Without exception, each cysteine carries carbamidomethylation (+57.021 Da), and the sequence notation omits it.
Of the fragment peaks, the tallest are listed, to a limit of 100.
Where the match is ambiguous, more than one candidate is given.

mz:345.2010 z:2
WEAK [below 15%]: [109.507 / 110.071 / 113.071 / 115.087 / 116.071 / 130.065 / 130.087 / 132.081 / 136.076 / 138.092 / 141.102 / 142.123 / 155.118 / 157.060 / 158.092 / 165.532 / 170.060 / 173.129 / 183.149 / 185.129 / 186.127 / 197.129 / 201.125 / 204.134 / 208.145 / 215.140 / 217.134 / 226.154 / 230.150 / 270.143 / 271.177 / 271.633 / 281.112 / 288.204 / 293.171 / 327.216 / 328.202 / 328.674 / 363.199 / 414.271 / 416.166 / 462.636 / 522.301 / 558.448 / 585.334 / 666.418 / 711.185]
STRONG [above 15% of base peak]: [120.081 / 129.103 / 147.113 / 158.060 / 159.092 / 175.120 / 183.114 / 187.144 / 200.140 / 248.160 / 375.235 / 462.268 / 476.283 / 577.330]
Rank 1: KAAGGGTK (0.75); else GGLSSLR (0.10)
The evidence is split between these peptides.
Fragment annotation (top candidate): 129.103: y1-H2O+, 130.087: y1-NH3+, 147.113: y1+, 183.114: b2-NH3+, 200.140: b2+, 230.150: y2-H2O+, 248.160: y2+, 271.177: b3+, 328.202: b4+

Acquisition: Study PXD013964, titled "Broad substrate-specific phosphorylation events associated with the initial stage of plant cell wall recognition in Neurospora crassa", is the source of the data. Sample organism: Neurospora crassa. Conditions of this sample: strain: FGSC 2489; genotype: wild type; medium: Vogel's salts, pre-grown on 2% sucrose; treatment: cellobiose; dose: 0.5%; time: 2 minute. The digest was prepared with trypsin. Data were collected on Q Exactive.